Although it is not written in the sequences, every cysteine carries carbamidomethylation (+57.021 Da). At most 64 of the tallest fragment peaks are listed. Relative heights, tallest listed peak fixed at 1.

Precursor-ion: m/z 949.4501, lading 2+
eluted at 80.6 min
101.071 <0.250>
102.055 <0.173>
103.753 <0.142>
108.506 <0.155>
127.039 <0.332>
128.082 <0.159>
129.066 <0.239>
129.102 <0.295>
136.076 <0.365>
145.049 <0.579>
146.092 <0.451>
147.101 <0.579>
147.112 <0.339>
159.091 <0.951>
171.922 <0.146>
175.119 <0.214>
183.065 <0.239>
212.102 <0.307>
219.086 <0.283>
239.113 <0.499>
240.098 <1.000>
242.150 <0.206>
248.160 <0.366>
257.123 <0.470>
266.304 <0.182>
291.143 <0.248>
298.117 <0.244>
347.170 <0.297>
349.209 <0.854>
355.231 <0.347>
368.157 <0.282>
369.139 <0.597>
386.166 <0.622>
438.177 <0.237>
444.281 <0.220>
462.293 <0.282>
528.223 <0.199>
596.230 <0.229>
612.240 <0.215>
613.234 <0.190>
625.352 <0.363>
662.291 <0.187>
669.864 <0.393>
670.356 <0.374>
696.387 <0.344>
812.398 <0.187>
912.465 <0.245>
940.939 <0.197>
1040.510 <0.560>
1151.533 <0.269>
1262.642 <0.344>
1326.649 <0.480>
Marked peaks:
| m/z | ion |
|---|---|
| 147.112 | y1 +K |
| 248.160 | y2 +T |
| 349.209 | y3 +T |
| 462.293 | y4 +L |
| 625.352 | y5 +Y |
| 696.387 | y6 +A |
| 912.465 | y8 +TD |
| 1040.510 | y10 +GA |
| 1326.649 | y13 +GTQ |
| 257.123 | b2 +QQ |
| 386.166 | b3 +E |
| 129.102 | y1-H2O |
| 444.281 | y4-H2O |
| 239.113 | b2-H2O |
| 240.098 | b2-NH3 |
| 368.157 | b3-H2O |
| 369.139 | b3-NH3 |
| 612.240 | b5-NH3 |
| 101.071 | a1 |
| 940.939 | parent-NH3++ |
| 129.066 | int(GA) |
| 102.055 | imm. E |
| 136.076 | imm. Y |
| 159.091 | imm. W |
Proposed peptide: QQEWGTQGATDAYLTTK (99%)
Modifications: none; Calculated monoisotopic mass: 1896.8854 Da; Precursor error: +0.1 ppm; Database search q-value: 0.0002; Protein match: Uncharacterized protein (CHLRE_11g469000v5, A8JC52); Location: 162-178

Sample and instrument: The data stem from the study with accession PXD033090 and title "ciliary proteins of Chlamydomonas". Source organism: Chlamydomonas reinhardtii. The sample: strain: 21gr (CC-1690, mt+); genotype: wild type; material: cilia. The proteins had been digested by trypsin. Tandem mass spectra were obtained on Q Exactive HF by means of HCD fragmentation.